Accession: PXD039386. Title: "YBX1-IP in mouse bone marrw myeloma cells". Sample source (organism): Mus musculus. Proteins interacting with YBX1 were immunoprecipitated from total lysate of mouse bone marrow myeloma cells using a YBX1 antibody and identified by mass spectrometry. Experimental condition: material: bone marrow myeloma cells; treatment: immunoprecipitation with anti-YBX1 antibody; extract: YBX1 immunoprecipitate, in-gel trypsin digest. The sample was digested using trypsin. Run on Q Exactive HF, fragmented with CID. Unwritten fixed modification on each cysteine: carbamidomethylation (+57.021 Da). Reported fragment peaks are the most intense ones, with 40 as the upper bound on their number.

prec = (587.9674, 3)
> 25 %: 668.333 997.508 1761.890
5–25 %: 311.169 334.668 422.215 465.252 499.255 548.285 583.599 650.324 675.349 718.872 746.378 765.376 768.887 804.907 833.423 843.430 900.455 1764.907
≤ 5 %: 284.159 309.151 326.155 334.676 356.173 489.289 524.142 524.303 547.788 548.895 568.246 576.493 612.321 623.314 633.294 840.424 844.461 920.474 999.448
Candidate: PGATGVQGPPGPAGEEGKR
Confidence: 0.90
Mods: none | Formula: C74H120N24O26 | Calculated monoisotopic mass: 1760.8806 Da | Error: -0.1 ppm | Cleavages seen: 7 of 18 | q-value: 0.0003 | Organism: Mus musculus | Observed mass: 1760.880 Da | Termini: one end was not made by the enzyme | Order taken from the database: P1-A3, T4-G8, G14-R19
Ions assigned: 675.349 is y6+, 746.378 is y7+, 843.430 is y8+, 422.215 is y8++, 900.455 is y9+, 997.508 is y10+, 499.255 is y10++, 547.788 is y11++, 768.887 is y16++, 668.333 is b8+, 765.376 is b9+, 309.151 is b4-H2O+, 465.252 is b6-H2O+, 650.324 is b8-H2O+, 1761.890 is precursor+